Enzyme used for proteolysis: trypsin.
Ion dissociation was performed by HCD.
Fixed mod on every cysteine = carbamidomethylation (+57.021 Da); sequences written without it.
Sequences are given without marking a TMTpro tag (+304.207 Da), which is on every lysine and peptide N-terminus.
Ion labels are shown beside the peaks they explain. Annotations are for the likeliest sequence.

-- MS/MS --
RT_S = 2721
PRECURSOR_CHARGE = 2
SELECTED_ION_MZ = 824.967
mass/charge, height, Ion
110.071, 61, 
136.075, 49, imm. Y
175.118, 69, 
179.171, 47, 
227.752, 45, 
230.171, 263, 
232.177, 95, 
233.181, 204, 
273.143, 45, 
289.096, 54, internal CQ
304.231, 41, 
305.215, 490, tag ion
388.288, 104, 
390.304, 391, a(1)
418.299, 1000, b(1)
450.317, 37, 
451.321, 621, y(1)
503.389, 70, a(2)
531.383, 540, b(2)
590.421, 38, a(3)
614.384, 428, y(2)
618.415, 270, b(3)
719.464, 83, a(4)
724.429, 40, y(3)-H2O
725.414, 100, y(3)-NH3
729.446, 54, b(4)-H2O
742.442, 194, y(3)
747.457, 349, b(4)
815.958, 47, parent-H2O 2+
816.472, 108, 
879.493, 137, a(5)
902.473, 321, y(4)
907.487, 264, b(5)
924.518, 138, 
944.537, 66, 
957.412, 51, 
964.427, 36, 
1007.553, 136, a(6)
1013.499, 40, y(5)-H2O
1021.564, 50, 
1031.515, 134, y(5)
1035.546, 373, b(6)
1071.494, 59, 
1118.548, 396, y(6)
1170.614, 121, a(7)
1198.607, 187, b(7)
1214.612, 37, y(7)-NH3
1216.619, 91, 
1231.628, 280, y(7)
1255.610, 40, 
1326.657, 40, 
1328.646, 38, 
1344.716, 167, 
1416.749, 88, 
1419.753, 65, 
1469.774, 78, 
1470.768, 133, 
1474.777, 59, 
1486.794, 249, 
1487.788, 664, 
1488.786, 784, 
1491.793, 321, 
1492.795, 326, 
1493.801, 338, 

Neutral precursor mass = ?
1647.919 Da; that is (m/z − 1.00728) times 2.

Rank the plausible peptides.
1) LLSECQYK (99%)

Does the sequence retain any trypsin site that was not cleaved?
No missed cleavages.

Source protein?
U3 small nucleolar RNA-associated protein 6 homolog (UTP6, Q9NYH9), residues 366 to 373.

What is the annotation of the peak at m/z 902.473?
It is y(4) at m/z 902.473: the last 4 residues (CQYK), charge 1+.